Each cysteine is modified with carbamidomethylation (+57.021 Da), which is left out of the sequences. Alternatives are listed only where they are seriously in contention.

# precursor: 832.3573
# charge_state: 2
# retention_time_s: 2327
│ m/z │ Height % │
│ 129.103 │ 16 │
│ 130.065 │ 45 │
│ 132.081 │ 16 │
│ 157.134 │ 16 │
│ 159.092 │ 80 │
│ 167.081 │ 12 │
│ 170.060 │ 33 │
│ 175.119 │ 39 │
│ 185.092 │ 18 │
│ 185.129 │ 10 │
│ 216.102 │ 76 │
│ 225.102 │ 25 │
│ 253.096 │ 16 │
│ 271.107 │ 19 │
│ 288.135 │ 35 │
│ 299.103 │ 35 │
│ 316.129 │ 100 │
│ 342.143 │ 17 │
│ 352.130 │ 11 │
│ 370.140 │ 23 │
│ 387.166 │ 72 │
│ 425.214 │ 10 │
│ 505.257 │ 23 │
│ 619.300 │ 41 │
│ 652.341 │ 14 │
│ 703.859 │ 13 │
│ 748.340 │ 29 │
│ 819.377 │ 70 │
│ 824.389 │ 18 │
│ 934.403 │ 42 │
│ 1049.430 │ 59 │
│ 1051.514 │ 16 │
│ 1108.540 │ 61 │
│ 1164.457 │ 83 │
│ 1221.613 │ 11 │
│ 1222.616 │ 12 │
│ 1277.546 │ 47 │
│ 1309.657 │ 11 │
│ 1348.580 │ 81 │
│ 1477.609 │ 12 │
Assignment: WEALDDDAENGCIR (confidence 0.99)
Mods: only the fixed ones
Monoisotopic mass: 1662.6944 Da
Precursor error: +3.4 ppm
Share of listed intensity explained: 61%
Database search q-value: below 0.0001
What each peak is:
175.12 y1
505.26 y4
619.30 y5
748.34 y6
819.38 y7
934.40 y8
1049.43 y9
1164.46 y10
1277.55 y11
1348.58 y12
1477.61 y13
316.13 b2
387.17 b3
288.14 a2
157.13 internal-AL-28
185.13 internal-AL
159.09 imm. W

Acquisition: Origin (species): Streptomyces peucetius subsp. caesius. Digestion enzyme: trypsin. Fragmentation by HCD; spectra measured on Q Exactive HF.